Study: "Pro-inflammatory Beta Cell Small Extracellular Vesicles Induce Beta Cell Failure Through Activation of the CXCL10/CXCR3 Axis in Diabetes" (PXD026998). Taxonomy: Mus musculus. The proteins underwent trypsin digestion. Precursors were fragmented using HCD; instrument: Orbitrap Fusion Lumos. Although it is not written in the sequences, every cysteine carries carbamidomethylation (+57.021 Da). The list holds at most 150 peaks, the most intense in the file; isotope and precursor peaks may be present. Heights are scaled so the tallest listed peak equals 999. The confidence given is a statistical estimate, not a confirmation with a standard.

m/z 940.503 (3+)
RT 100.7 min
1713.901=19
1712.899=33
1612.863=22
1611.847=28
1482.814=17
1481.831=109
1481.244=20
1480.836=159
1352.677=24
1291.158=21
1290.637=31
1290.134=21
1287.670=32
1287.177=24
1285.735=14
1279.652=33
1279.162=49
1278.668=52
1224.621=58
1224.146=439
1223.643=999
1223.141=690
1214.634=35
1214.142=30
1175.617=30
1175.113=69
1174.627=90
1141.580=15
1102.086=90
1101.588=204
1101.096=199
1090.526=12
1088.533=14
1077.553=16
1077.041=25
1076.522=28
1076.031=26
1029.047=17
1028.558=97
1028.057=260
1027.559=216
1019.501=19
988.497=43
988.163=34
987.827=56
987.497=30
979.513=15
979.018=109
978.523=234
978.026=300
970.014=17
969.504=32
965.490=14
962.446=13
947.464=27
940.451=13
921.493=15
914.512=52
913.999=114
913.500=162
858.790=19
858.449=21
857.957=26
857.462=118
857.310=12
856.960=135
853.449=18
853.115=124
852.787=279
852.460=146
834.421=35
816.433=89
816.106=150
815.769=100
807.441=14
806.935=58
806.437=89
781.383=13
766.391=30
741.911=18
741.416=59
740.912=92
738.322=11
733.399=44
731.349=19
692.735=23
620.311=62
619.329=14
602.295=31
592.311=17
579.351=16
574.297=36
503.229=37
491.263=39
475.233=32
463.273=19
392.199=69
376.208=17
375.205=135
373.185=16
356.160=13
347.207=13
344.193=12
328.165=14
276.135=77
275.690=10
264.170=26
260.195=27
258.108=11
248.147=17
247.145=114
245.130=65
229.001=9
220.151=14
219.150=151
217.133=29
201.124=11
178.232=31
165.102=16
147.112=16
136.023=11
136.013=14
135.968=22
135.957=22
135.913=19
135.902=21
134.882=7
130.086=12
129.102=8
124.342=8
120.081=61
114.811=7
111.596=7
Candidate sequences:
  VFQPFFVELTMPYSVIRGEAFTLK: 99%
Modifications: none | Molecular formula: C136H203N29O34S | Bond coverage: 13 of 23 | Source protein: Alpha-2-macroglobulin (A2M, Q7SIH1) | Location: 790-813 | Taxon: Bos taurus | Observed mass: 2818.487 Da | Order taken from the database: V1-F2, P12-E19, A20-T22
Explained peaks:
ion	m/z
Imm-F	120.081
y1-H2O	129.102
y1-NH3	130.086
y1	147.112
internal PF-CO	217.133
a2	219.150
a2 M+1	220.151
internal PF	245.130
b2	247.145
b2 M+1	248.147
internal GEA	258.108
y2	260.195
internal FQ	276.135
a3	347.207
internal FQP	373.185
b3	375.205
b3 M+1	376.208
internal PFF	392.199
internal PFFV	491.263
y5	579.351
b5-NH3	602.295
b5	619.329
internal PFFVE	620.311
internal PFFVEL	733.399
y13^2	740.912
y13^2 M+1	741.416
y13^2 M+2	741.911
b6	766.391
y14^2	806.437
y14^2 M+1	806.935
y14^2 M+2	807.441
y21^3	815.769
y21^3 M+1	816.106
y21^3 M+2	816.433
y15^2	856.960
y15^2 M+1	857.462
y15^2 M+2	857.957
y16^2	913.500
y16^2 M+1	913.999
y17-NH3^2	969.504
y17^2	978.026
y17^2 M+1	978.523
y17^2 M+2	979.018
y17^2 M+3	979.513
y18^2	1027.559
y18^2 M+1	1028.057
y18^2 M+2	1028.558
y19^2	1101.096
y20^2	1174.627
y21-H2O^2	1214.142
y21-H2O^2 M+1	1214.634
y21^2	1223.141
y21^2 M+1	1223.643
y21^2 M+2	1224.146
y22-NH3^2	1278.668
y22-NH3^2 M+1	1279.162
y22-NH3^2 M+2	1279.652
y22^2	1287.177
y22^2 M+1	1287.670
y13	1480.836
y13 M+1	1481.831
y14	1611.847
y14 M+1	1612.863
y15	1712.899
y15 M+1	1713.901